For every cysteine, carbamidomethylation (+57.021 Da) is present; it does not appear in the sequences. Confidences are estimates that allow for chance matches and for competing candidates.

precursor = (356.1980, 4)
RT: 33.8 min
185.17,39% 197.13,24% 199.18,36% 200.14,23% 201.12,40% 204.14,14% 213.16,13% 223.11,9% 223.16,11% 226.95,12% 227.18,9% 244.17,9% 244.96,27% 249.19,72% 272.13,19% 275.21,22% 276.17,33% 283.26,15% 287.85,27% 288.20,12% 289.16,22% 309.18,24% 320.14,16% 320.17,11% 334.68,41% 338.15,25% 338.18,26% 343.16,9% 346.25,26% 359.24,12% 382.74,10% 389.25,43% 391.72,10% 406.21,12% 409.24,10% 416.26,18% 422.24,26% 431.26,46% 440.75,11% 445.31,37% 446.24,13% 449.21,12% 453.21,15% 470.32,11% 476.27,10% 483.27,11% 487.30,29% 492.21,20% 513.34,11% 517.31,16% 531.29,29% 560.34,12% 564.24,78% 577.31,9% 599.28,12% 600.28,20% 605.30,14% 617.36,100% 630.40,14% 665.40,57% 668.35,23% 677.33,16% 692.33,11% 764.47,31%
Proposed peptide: GE[Methyl]HPGLSIGDVAKK (prob. 0.85)
PTMs: methylation on E2 | Precursor error: -3.2 ppm | Intensity explained: 23% | Bond coverage: 8 of 13 | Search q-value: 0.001 | Neutral mass: 1420.763 Da | Residues whose order the peaks leave open: G1-H3, P4-L6
Matched peaks: y2 +KK = 275.21 | y3 +A = 346.25 | y4 +V = 445.31 | y4^2+ = 223.16 | y5 +D = 560.34 | y6 +G = 617.36 | y6^2+ = 309.18 | y8^2+ +SI = 409.24 | b3 +GE[Methyl]H = 338.15 | b6 +PGL = 605.30 | b7 +S = 692.33 | b3-H2O = 320.14 | a6 = 577.31 | int(GDV) = 272.13 | int(GDVA) = 343.16

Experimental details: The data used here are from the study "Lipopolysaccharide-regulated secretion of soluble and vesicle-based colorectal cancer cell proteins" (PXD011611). The sample comes from Homo sapiens. The sample: health: colorectal cancer. Proteolysis was carried out with trypsin. Precursors were fragmented using HCD; instrument: Q Exactive.